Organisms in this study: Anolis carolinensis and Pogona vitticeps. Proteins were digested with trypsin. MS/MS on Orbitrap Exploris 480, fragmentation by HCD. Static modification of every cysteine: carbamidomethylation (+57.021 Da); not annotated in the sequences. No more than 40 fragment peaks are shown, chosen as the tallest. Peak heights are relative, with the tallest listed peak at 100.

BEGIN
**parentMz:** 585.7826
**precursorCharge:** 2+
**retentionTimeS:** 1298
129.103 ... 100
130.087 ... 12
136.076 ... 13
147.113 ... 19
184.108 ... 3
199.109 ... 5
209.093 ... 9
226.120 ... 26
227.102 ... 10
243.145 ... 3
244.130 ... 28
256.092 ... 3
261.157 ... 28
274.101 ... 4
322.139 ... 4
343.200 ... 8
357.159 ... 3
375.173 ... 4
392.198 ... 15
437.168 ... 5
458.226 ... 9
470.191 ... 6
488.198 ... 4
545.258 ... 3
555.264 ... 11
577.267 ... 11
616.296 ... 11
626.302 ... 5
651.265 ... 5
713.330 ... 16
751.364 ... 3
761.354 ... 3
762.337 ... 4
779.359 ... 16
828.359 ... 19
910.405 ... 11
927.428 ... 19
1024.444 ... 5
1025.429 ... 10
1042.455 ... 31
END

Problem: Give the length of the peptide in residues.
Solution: Residue count: 10.

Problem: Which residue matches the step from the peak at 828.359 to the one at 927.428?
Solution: The separation is 99.069, consistent with valine (V) at residue mass 99.068.

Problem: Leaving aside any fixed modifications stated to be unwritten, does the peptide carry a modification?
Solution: No.

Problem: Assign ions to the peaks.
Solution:
ion	m/z
y1-H2O	129.103
y1-NH3	130.087
imm(Y)	136.076
y1	147.113
b2-H2O	226.120
b2-NH3	227.102
y2-H2O	243.145
b2	244.130
y2	261.157
SAY internal	322.139
b3	343.200
y3-NH3	375.173
y3	392.198
DSAY internal	437.168
b4	458.226
b5	545.258
y4	555.264
prec-NH3²⁺	577.267
b6	616.296
y5	626.302
y6	713.330
a7	751.364
b7-H2O	761.354
b7-NH3	762.337
b7	779.359
y7	828.359
b8	910.405
y8	927.428
b9	1024.444
y9-NH3	1025.429
y9	1042.455

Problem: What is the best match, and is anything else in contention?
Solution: KDVDSAYMNK
Match confidence: secure, 99%